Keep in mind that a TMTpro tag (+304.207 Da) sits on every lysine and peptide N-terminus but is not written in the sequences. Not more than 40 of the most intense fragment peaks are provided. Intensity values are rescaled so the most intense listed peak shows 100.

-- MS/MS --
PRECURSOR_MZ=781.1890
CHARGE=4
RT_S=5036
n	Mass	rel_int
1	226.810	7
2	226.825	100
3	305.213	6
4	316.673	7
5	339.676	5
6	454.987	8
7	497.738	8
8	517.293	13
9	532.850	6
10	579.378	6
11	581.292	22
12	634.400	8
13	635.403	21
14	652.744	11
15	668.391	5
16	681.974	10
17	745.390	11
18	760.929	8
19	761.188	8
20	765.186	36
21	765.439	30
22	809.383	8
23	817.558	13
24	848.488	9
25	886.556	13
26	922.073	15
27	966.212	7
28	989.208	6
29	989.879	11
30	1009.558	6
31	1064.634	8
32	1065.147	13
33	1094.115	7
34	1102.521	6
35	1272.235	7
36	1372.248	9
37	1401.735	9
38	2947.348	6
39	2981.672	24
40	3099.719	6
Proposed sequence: M(ox)EPMNAGDLAFFDKIPLKR
Chance of being right: 60%
Runners-up: M(ox)EPMNAGDIAFFDKIPLKR, 30%
The I/L forms fit the peaks equally well.
Fragment matches, assuming the first: tag ion at 305.213, y6+++ at 454.987, b2-CH4SO+ at 517.293, b2+ at 581.292, y11+++ at 652.744, y6++ at 681.974, b4-CH4SO+ at 745.390, parent-CH4SO++++ at 765.186, parent-CH4SO++++ isotope at 765.439, b4+ at 809.383, y4+ at 817.558, y9++ at 886.556, y10++ at 922.073, y13++ at 1064.634

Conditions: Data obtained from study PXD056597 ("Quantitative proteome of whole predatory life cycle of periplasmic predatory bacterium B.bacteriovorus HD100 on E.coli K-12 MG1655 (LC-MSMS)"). The sample was obtained from Bdellovibrio bacteriovorus HD100. The sample: strain: HD100 and K-12 MG1655; material: cell pellet; genotype: wild type; medium: Ca/HEPES buffer. The proteins had been digested by trypsin. Analysis was carried out on Orbitrap Fusion Lumos.